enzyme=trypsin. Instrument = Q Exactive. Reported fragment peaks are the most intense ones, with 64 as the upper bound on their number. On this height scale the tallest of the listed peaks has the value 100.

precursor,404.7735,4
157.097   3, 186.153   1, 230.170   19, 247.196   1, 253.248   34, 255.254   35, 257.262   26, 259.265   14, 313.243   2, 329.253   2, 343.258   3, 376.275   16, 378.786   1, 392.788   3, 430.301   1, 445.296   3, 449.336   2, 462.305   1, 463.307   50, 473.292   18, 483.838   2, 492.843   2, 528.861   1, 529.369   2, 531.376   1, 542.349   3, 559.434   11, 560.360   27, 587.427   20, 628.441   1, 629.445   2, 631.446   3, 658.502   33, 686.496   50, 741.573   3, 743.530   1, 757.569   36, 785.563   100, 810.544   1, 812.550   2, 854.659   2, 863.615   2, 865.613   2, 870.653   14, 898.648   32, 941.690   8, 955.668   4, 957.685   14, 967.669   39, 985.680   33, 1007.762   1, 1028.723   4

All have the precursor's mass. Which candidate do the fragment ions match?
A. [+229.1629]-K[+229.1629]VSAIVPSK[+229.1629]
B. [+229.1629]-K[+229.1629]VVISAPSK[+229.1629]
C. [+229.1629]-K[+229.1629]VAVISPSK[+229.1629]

B, [+229.1629]-K[+229.1629]VVISAPSK[+229.1629].

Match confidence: 99%
Ions assigned:
intact tag 230.170
y1+ 376.275
y2-H2O+ 445.296
y2+ 463.307
b6++ 528.861
y3-H2O+ 542.349
a1+ 559.434
y3+ 560.360
b1+ 587.427
a2+ 658.502
b2+ 686.496
a3+ 757.569
b3+ 785.563
a4+ 870.653
b4+ 898.648
a5+ 957.685
b5-H2O+ 967.669
b5+ 985.680